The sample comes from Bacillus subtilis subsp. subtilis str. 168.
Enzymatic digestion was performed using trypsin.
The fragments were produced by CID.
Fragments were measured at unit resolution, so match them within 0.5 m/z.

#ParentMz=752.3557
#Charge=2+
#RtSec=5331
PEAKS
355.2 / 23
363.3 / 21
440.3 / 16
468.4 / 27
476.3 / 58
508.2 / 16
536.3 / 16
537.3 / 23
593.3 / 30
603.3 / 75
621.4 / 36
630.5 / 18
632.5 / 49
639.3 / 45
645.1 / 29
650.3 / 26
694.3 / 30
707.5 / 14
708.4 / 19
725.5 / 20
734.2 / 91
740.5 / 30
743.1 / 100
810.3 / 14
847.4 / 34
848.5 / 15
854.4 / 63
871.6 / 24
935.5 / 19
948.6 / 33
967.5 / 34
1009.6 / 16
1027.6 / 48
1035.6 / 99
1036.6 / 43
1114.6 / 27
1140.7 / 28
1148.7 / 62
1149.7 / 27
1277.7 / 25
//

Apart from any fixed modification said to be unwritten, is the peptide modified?
Yes. On the peptide: carbamidomethylation on C6 and carbamidomethylation on C11.

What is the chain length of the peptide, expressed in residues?
12 residues in total.

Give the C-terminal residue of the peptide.
Residue: arginine (R).

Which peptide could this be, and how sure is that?
IIYFLC[Carbamidomethyl]TGNSC[Carbamidomethyl]R [almost certain]

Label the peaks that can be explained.
y4 at 536.3; y5 at 593.3; y6 at 694.3; y7 at 854.4; y8 at 967.5; y9 at 1114.6; y10 at 1277.7; y10++ at 639.3; b4 at 537.3; b5 at 650.3; b6 at 810.3; y10-H2O++ at 630.5; b5-H2O at 632.5; parent-H2O++ at 743.1

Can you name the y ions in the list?
y4, y5, y6, y7, y8, y9 and y10.